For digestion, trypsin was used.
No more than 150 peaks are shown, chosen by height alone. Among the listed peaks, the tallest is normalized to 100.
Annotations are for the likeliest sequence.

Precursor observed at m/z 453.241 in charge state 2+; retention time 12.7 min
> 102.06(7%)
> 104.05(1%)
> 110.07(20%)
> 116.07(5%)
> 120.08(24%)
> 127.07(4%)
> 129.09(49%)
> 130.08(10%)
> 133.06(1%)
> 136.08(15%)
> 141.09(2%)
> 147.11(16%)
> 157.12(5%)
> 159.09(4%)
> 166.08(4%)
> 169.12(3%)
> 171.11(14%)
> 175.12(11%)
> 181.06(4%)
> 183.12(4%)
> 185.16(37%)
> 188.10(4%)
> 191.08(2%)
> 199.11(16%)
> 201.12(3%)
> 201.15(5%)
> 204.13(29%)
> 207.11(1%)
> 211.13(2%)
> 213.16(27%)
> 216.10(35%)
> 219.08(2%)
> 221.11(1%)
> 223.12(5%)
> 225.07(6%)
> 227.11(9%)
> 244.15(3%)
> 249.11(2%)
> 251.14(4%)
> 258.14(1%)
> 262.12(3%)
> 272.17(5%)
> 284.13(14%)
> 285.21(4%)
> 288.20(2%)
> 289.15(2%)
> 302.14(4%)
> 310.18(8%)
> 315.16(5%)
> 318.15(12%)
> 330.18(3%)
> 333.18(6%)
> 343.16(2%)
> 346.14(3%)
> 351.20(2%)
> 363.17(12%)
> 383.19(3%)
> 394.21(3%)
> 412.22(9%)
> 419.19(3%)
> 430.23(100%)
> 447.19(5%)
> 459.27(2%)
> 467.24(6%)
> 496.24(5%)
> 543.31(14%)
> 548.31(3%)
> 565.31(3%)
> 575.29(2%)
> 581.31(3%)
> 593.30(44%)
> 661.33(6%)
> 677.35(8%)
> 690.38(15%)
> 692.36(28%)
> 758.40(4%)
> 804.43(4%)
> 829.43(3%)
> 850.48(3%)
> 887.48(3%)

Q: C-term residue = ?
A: Lysine, written K.

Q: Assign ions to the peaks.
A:
- 147.11: y1
- 204.13: y2
- 333.18: y3
- 430.23: y4
- 543.31: y5
- 690.38: y6
- 804.43: y7
- 216.10: b2
- 363.17: b3
- 315.16: y3-H2O
- 412.22: y4-H2O
- 346.14: b3-NH3
- 284.13: int(PEG)
- 102.06: immonium E
- 120.08: immonium F

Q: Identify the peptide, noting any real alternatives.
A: TNFIPEGK, 0.99

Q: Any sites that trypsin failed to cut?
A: No missed sites.

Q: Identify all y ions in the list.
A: y1, y2, y3, y4, y5, y6 and y7.

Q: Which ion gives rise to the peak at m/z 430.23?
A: The ion observed at m/z 430.23 is y4. It represents the last 4 residues (PEGK), charge 1+.

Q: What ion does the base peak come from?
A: The ion at m/z 430.23 is y4, corresponding to the last 4 residues (PEGK), charge 1+.